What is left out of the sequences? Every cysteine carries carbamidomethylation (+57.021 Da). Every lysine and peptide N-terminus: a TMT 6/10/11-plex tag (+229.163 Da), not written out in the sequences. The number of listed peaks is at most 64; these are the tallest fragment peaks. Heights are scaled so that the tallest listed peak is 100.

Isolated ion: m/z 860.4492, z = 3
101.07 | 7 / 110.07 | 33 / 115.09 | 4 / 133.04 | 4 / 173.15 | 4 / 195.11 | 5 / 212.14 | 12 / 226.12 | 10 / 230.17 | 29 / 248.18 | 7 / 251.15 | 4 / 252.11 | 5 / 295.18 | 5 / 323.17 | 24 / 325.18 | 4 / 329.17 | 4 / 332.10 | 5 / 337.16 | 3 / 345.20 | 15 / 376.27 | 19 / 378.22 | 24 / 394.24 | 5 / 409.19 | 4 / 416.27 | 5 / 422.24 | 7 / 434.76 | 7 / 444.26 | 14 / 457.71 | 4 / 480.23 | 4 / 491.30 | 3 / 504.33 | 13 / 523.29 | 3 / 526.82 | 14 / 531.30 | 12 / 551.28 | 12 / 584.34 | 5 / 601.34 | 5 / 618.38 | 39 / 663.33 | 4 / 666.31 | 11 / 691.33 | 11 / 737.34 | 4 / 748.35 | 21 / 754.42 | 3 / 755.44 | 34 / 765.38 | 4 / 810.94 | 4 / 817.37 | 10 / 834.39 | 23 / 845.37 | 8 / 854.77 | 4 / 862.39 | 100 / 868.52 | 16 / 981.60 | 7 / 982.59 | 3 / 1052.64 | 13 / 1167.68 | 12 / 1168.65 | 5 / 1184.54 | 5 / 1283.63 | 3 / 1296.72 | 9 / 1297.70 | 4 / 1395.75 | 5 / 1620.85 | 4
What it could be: {"DVSCGNPPQVEN[+0.9840]AIIHNQK": 0.99}
Modified residues: deamidation on N12 | Calculated monoisotopic mass: 2578.3215 Da | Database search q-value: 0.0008 | Protein: Complement factor H (CFH, Q28085) | Observed mass: 2578.326 Da
Peak annotations:
ion	m/z
imm Q	101.07
imm H	110.07
imm C(cam)	133.04
internal-PP	195.11
internal-PQ	226.12
cleaved tag	230.17
internal-IH	251.15
internal-HN	252.11
internal-PPQ	323.17
internal-PQV	325.18
internal-CGN	332.10
b1	345.20
y1	376.27
y4 2+	378.22
a2	416.27
internal-PPQV	422.24
y5 2+	434.76
b2	444.26
y6 2+	491.30
y2	504.33
y7 2+	526.82
b3	531.30
internal-PPQVE	551.28
y8 2+	584.34
y3	618.38
a4	663.33
internal-PPQVEN[+0.9840]	666.31
b4	691.33
b5	748.35
y4	755.44
y12 2+	810.94
a6	834.39
b6-NH3	845.37
parent-NH3 3+	854.77
b6	862.39
y5	868.52
y6	981.60
y7	1052.64
b9	1184.54
b10	1283.63

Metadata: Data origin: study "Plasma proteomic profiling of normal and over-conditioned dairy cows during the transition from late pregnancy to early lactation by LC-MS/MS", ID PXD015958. The sample was obtained from Bos taurus. Experimental condition: strain: Holstein; material: blood plasma. For digestion, trypsin was used. The measurements were made on Q Exactive Plus.